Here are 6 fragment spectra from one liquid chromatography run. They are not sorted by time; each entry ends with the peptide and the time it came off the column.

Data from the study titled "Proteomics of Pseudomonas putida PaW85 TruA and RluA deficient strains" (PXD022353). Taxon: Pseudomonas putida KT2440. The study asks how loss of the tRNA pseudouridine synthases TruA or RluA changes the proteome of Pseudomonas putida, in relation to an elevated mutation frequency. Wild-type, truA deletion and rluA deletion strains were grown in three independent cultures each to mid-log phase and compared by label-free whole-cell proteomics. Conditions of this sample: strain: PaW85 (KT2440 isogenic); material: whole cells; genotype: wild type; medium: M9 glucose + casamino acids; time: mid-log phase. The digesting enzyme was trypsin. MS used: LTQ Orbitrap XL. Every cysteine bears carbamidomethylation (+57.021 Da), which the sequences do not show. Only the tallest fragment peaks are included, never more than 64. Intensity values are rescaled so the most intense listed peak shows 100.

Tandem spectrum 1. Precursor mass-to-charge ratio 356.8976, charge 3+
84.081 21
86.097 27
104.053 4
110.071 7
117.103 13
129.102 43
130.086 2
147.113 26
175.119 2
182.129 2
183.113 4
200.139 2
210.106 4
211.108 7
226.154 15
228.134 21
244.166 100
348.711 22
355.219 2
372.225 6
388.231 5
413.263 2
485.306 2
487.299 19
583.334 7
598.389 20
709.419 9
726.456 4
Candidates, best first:
  VQIIKKDPK, very strong
Assigned peaks: y1 147.113, y2 244.166, y8²⁺ 485.306, b2 228.134, b7²⁺ 413.263, y1-H2O 129.102, y1-NH3 130.086, y2-H2O 226.154, b2-NH3 211.108, a2 200.139, int KKD 372.225, Imm-K-NH3 84.081, Imm-L/I 86.097
Elution time: 32.9 minutes

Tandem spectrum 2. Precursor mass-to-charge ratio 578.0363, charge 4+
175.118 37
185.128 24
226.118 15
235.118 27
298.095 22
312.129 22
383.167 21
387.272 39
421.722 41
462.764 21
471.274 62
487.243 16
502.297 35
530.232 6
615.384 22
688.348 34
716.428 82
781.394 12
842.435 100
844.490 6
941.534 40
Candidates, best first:
  SSHAFFASVHCHPQTLDVLR, very strong
Assigned peaks: y1 175.118, y3 387.272, y4 502.297, y5 615.384, y6 716.428, y7 844.490, y8 941.534, y8²⁺ 471.274, y11²⁺ 688.348, y13²⁺ 781.394, b3 312.129, b4 383.167, b5 530.232, y8-NH3²⁺ 462.764, int PQ 226.118, int HP 235.118, int HC 298.095
Elution time: 128.4 minutes

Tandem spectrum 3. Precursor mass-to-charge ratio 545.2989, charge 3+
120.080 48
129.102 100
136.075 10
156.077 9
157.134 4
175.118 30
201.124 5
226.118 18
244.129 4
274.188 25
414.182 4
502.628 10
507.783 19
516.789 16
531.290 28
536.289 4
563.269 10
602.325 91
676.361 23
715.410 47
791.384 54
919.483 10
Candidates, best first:
  RMQFLDKLAQEVR, very strong
Assigned peaks: y1 175.118, y2 274.188, y4 531.290, y5 602.325, y6 715.410, b4 563.269, b5 676.361, b6 791.384, b7 919.483, b8²⁺ 516.789, b8-H2O²⁺ 507.783, int DK 244.129, Imm-F 120.080
Elution time: 159.1 minutes

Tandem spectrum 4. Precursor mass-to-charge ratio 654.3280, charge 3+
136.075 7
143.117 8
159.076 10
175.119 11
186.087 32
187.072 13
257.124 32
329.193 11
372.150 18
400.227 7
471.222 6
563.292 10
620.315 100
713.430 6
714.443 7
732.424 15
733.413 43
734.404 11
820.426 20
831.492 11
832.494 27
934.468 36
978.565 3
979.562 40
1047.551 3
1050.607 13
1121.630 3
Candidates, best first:
  DAQGVSVGEALNSIGYAGPR, very strong
Assigned peaks: y1 175.119, y3 329.193, y4 400.227, y5 563.292, y6 620.315, y7 733.413, y8 820.426, y9 934.468, y10 1047.551, b2 187.072, b4 372.150, b5 471.222, a2 159.076, int QG 186.087, int AQG 257.124, Imm-Y 136.075
Elution time: 187.9 minutes

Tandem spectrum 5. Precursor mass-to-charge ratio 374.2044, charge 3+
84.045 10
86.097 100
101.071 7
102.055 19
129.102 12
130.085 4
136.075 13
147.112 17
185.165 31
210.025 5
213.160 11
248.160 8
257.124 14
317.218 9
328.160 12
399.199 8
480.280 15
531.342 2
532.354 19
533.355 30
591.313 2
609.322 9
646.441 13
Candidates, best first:
  AGQAALEYGLK, very strong
Assigned peaks: y1 147.112, y3 317.218, y4 480.280, y5 609.322, b3 257.124, b4 328.160, b5 399.199, y1-H2O 129.102, y1-NH3 130.085, y5-H2O 591.313, a2 101.071, Imm-E-H2O 84.045, Imm-L/I 86.097, Imm-E 102.055, Imm-Y 136.075
Elution time: 97.8 minutes

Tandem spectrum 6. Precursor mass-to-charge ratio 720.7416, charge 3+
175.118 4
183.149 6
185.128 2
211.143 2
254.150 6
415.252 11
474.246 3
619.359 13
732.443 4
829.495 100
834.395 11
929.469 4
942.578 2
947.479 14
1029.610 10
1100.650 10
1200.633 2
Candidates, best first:
  LASQYGVDLLASLPLSMLIR, very strong
Assigned peaks: y1 175.118, y5 619.359, y6 732.443, y7 829.495, y7²⁺ 415.252, y8 942.578, y9 1029.610, y10 1100.650, b2 185.128, b8 834.395, b9 947.479, b3-H2O 254.150, b9-H2O 929.469, b12-H2O 1200.633, int LP-CO 183.149, int LP 211.143
Elution time: 259.0 minutes